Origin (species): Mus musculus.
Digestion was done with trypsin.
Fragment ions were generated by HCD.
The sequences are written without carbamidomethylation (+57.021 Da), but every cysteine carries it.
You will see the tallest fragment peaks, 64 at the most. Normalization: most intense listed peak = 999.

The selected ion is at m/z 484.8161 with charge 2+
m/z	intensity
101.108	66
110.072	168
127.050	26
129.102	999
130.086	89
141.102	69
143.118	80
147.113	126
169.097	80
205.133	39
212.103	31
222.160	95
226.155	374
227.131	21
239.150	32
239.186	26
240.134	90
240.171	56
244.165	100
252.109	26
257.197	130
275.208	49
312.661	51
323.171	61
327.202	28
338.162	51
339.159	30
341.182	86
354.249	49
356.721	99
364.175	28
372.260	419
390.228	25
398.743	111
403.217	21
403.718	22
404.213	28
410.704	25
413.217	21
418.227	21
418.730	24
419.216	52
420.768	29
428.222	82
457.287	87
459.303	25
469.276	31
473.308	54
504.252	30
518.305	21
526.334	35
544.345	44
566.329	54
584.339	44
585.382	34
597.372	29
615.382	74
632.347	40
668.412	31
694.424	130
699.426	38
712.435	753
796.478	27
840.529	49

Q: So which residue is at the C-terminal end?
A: Lysine (K)

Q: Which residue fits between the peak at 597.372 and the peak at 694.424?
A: Measured gap 97.052 versus residue mass 97.053: a match to proline (P).

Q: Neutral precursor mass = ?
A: 967.618 Da, i.e. (m/z − 1.00728) × 2.

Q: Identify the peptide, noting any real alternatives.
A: {"KKPAATPKK": "confident"}

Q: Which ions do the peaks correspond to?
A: 101.11 [a1]; 129.10 [y1-H2O]; 130.09 [y1-NH3]; 147.11 [y1]; 239.19 [b2-H2O]; 240.13 [int(PAA)]; 240.17 [b2-NH3]; 257.20 [b2]; 275.21 [y2]; 327.20 [int(TPK)]; 341.18 [int(PAAT)]; 354.25 [b3]; 356.72 [y7(2+)]; 372.26 [y3]; 420.77 [y8(2+)]; 473.31 [y4]; 526.33 [y5-H2O]; 544.35 [y5]; 566.33 [int(PAATPK)]; 597.37 [b6]; 615.38 [y6]; 694.42 [b7]; 712.44 [y7]; 840.53 [y8]

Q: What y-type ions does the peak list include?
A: y1, y2, y3, y4, y5, y6, y7 and y8.